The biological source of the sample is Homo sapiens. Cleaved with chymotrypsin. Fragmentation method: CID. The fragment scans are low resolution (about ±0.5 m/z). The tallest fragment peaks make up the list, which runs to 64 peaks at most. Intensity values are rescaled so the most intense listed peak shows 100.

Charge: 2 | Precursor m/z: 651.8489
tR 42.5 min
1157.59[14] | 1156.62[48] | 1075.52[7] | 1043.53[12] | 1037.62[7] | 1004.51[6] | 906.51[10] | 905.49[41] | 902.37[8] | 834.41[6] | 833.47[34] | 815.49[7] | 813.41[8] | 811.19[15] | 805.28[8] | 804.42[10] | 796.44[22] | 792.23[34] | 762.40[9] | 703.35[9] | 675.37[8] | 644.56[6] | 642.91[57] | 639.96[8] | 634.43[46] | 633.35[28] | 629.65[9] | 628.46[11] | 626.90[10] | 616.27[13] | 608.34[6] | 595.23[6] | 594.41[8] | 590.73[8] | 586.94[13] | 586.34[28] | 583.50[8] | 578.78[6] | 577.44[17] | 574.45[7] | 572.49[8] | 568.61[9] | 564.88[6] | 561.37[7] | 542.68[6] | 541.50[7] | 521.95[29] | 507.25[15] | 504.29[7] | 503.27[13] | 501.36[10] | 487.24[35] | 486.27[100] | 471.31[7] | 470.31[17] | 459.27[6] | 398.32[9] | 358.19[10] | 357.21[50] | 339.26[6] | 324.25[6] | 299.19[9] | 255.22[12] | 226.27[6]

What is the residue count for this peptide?
Number of residues: 12.

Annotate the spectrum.
459.27 -> y4 | 675.37 -> y6 | 804.42 -> y7 | 905.49 -> y8 | 1004.51 -> y9 | 1075.52 -> y10 | 299.19 -> b3 | 398.32 -> b4 | 628.46 -> b6 | 1043.53 -> b10 | 1156.62 -> b11 | 642.91 -> p-H2O^2 | 906.51 -> y8 isotope | 1157.59 -> b11 isotope

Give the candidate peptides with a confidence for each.
LNAVTESEKALQ (prob. 99%)

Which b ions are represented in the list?
b3, b4, b6, b10 and b11.

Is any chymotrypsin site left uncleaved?
Number missed: 2, directly after L1 and L11.

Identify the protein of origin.
Isoform 3 of Agrin (AGRN, O00468-3), residues 1882 to 1893 (other genes whose proteins hold it: 1).

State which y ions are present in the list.
y4, y6, y7, y8, y9 and y10.